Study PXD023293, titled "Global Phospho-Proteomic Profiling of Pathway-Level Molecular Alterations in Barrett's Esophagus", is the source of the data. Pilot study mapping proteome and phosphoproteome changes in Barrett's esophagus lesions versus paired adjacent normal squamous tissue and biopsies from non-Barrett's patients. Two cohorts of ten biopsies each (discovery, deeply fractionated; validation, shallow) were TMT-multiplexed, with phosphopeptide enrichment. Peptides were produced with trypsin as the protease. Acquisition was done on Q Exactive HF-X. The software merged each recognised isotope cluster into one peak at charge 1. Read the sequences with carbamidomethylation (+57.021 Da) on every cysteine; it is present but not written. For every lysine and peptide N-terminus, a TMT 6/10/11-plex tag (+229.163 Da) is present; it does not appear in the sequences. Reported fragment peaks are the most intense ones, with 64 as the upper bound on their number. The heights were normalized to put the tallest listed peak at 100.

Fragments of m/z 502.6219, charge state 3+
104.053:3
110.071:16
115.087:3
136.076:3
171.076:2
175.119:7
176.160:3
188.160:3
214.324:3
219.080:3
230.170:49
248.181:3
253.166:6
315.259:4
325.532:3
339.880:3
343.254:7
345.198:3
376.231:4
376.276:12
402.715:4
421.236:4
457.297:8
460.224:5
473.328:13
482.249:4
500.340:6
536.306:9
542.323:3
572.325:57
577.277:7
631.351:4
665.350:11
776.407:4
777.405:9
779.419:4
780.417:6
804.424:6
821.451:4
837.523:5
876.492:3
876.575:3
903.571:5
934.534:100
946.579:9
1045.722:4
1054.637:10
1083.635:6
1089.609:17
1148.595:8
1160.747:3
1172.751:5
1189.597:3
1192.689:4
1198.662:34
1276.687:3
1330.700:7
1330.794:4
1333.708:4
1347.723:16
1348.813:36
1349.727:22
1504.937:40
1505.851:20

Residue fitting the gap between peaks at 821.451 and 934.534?
Here the gap is 113.083, a match for leucine or isoleucine (L/I) with its residue mass of 113.084.

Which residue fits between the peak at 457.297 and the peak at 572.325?
For a gap of 115.028, the match is aspartate (D), with residue mass 115.027.

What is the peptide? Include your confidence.
INDIRECK, 0.99

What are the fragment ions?
376.276,y1+
536.306,y2+
665.350,y3+
821.451,y4+
934.534,y5+
343.254,b1+
457.297,b2+
572.325,b3+
804.424,y4-NH3+
402.715,y4-NH3++
315.259,a1+
1505.851,prec+
230.170,whole tag

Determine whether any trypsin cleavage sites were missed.
1 in total, after R5.

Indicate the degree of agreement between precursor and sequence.
m/z calculated: 502.6219. Resulting error: +0.1 ppm.

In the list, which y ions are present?
y1, y2, y3, y4 and y5.

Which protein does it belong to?
Nck-associated protein 1 (NCKAP1, Q9Y2A7), residues 321 to 328.